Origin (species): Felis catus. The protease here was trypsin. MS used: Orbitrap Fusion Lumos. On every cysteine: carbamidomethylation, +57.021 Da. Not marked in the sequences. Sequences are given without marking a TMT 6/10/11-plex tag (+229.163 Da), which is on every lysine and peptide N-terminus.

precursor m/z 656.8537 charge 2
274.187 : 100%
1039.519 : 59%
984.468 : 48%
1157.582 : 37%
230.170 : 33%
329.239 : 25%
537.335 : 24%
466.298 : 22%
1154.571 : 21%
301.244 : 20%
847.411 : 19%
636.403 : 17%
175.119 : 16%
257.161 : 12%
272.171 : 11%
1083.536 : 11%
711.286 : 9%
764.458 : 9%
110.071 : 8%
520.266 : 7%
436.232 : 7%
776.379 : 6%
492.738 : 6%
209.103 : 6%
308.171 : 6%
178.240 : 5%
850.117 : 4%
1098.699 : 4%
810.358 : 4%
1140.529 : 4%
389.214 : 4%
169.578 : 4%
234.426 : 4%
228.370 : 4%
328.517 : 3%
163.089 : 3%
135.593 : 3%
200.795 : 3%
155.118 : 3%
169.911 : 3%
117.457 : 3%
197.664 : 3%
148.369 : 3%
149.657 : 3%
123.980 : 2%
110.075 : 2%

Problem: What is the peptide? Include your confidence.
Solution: VHAVQCDVR
Confidence: 0.99
Competing matches: -

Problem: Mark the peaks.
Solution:
- 110.071: imm. H
- 175.119: y1
- 209.103: internal HA
- 230.170: tag ion
- 257.161: y2-17
- 274.187: y2
- 301.244: a1
- 308.171: internal HAV
- 329.239: b1
- 389.214: y3
- 436.232: internal HAVQ
- 466.298: b2
- 492.738: y8(2+)
- 520.266: b7(2+)
- 537.335: b3
- 636.403: b4
- 764.458: b5
- 776.379: y6
- 847.411: y7
- 984.468: y8
- 1039.519: b7

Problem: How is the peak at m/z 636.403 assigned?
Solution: The peak at m/z 636.403 is b4: the first 4 residues (VHAV), charge 1+.

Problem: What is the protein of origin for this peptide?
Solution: 2,4-dienoyl-CoA reductase 1 (NADK, A0ABI7YMC4), residues 308 to 316.